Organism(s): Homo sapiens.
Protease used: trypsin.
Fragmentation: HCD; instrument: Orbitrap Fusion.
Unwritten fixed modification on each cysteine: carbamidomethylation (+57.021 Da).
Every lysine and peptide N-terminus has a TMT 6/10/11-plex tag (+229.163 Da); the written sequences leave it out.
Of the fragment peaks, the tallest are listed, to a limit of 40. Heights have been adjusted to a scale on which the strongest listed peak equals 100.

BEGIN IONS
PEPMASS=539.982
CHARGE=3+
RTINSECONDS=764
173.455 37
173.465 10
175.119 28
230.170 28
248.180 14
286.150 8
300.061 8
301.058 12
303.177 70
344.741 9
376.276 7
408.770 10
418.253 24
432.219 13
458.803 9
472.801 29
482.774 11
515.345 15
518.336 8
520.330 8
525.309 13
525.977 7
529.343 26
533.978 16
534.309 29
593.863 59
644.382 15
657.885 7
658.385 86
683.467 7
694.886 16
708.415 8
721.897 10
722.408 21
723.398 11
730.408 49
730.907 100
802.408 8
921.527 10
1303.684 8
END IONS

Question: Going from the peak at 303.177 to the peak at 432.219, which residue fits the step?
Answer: The gap amounts to 129.042; the matching residue is glutamate (E) at residue mass 129.043.

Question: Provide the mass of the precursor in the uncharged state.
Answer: (m/z − 1.00728) × 3 = 1616.924 Da.

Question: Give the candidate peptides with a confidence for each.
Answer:
- TKQQIEEQR (very high)

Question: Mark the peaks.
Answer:
mz,ion
658.385,b7++
303.177,y2
593.863,b6++
534.309,parent-NH3+++
472.801,b4++
230.170,intact tag
175.119,y1
529.343,b5++
722.408,b8++
533.978,parent-H2O+++
432.219,y3
408.770,b3++
344.741,b2++
802.408,y6
520.330,b5-H2O++
286.150,y2-NH3